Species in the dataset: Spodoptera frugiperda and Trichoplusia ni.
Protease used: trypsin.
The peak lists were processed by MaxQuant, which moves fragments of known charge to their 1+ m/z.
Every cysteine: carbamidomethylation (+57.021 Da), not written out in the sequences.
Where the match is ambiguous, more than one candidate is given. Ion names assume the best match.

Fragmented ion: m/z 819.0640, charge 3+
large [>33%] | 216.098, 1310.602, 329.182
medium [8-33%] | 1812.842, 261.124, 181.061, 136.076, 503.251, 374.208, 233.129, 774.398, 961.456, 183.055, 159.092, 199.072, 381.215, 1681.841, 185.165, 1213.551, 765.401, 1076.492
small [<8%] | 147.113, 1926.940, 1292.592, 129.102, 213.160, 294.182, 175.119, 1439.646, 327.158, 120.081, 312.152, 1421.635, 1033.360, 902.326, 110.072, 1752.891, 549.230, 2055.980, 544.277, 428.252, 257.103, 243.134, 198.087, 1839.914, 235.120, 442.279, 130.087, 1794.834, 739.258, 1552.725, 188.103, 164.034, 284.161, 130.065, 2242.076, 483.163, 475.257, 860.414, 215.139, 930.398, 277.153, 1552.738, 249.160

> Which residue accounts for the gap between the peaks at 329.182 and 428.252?
The spacing comes out at 99.070. That corresponds to valine (V), residue mass 99.068.

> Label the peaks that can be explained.
imm(H)	110.07
imm(F)	120.08
y1-H2O+	129.10
y1-NH3+	130.09
imm(Y)	136.08
y1+	147.11
internal-LV-CO	185.17
a2+	188.10
b2-H2O+	198.09
b2-NH3+	199.07
internal-LV	213.16
internal-LE-CO	215.14
b2+	216.10
internal-PY-CO	233.13
internal-PH	235.12
internal-LE	243.13
internal-PY	261.12
y2-NH3+	277.15
y2+	294.18
b3-NH3+	312.15
b3+	329.18
internal-PYL	374.21
y3+	381.22
b4+	428.25
internal-PYLE	503.25
y4+	544.28
y7+	860.41
y8+	961.46
y9+	1076.49
y10+	1213.55
y11-H2O+	1292.59
y11+	1310.60
y12-H2O+	1421.64
y12+	1439.65
y13+	1552.73
y15-H2O+	1794.83
y15+	1812.84

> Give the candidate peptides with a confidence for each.
1. SQLVSQPYLEPHDTNTTYSFK - 0.99

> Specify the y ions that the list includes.
y1, y2, y3, y4, y7, y8, y9, y10, y11, y12, y13 and y15.

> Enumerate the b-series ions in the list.
b2, b3 and b4.